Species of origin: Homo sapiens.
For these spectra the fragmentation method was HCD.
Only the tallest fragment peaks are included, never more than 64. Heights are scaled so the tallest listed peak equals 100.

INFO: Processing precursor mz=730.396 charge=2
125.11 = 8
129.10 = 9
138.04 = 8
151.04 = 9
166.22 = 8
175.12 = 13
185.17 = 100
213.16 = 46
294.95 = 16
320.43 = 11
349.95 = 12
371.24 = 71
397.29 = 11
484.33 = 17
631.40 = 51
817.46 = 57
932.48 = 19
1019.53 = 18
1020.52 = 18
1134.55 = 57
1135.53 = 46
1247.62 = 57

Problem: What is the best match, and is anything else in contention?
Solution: VLLDSDGEFLPVR (0.99)

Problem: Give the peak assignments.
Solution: y(1) (175.12), y(3) (371.24), y(4) (484.33), y(5) (631.40), y(7) (817.46), y(8) (932.48), y(9) (1019.53), y(10) (1134.55), y(11) (1247.62), b(2) (213.16), a(2) (185.17), y(9) M+1 (1020.52)